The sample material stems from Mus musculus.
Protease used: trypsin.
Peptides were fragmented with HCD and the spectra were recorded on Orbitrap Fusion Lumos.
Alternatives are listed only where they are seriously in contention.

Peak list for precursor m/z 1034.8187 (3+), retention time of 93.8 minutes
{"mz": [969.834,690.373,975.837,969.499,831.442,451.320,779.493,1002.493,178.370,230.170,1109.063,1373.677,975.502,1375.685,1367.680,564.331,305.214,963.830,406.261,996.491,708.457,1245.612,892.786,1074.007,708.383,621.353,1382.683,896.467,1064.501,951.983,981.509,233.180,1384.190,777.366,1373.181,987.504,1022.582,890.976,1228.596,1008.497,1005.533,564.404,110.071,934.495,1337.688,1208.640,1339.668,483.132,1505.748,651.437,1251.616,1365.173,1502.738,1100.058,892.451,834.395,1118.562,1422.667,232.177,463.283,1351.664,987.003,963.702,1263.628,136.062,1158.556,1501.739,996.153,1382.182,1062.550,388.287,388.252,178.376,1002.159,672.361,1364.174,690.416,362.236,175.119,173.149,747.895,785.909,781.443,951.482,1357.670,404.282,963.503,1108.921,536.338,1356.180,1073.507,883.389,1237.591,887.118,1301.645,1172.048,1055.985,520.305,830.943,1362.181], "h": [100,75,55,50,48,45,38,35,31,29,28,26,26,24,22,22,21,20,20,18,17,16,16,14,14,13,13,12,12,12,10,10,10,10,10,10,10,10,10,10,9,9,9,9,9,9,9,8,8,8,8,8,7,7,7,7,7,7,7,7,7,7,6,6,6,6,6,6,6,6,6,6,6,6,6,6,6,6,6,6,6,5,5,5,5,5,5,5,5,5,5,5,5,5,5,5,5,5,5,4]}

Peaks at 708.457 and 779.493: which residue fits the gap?
The gap is 71.036, which matches alanine (A), residue mass 71.037.

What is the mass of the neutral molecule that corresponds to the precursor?
Take the m/z, subtract 1.00728, multiply what remains by 3, and you get 3101.434 Da.

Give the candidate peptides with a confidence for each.
[TMTpro]-TGTGS[Phospho]PFAGNS[Phospho]PAREGEQDAGSLK[TMTpro]
Estimated confidence: near certain

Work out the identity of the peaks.
y1 = 451.320, y2 = 564.404, y3 = 651.437, y4 = 708.457, y5 = 779.493, y7 = 1022.582, y9 = 1208.640, y10 = 1337.688, y13 2+ = 831.442, b1 = 406.261, b2 = 463.283, b3 = 564.331, b4 = 621.353, b14 2+ = 883.389, y16-H3PO4 2+ = 951.482, y17-H3PO4 2+ = 987.003, y19-H3PO4 2+ = 1109.063, b5-H3PO4 = 690.373, b7-H3PO4 = 934.495, b8-H3PO4 = 1005.533, b9-H3PO4 = 1062.550, b14-H3PO4 2+ = 834.395, b18-H3PO4 2+ = 1055.985, a3 = 536.338, p-H3PO4 3+ = 1002.159, whole tag = 305.214, y16-H3PO4 2+ iso1 = 951.983, y17-H3PO4 2+ iso1 = 987.504